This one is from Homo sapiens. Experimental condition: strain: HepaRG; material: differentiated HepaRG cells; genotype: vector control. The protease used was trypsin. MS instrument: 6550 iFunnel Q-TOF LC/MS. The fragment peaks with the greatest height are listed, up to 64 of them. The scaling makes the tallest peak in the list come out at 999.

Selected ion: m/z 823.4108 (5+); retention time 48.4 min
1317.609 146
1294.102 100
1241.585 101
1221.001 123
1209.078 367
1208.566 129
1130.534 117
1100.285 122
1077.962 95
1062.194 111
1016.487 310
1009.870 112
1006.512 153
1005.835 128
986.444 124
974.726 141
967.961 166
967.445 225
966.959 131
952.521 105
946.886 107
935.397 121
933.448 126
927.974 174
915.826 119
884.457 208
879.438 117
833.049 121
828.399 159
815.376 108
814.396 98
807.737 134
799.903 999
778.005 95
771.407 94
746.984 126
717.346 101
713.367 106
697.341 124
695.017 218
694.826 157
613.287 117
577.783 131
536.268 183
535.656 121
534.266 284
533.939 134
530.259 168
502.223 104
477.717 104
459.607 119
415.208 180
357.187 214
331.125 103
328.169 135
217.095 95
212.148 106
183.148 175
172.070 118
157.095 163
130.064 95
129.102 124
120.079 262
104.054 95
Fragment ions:
104.054 → imm. M
120.079 → imm. F
129.102 → y1-H2O
328.169 → internal-VPM
357.187 → y6++
415.208 → y3
530.259 → internal-PIFGD
694.826 → y12++
713.367 → y6
799.903 → y14++
815.376 → b8
828.399 → y7
884.457 → y24+++
966.959 → b18++
986.444 → b10
1016.487 → b19++
1062.194 → y29+++
1130.534 → b21++
1208.566 → b23++
1241.585 → y11
Plausible peptides:
#1 AFITHGGMNGIYEAIYHGVPMVGVPIFGDQLDNIAHMK (prob. 0.90)
Molecular formula: C187H282N48O51S3; Monoisotopic mass: 4112.0111 Da; Cleavages seen: 14 of 37; Source protein: UDP-glucuronosyltransferase 2A3 (UGT2A3, Q6UWM9); Organism: Homo sapiens; Neutral mass: 4112.018 Da; Order not shown by the fragments: A1-M8, I11-A14, I15-G18, P20-M21, V22-G23, P25-I26, G28-L31, N33-A35, H36-K38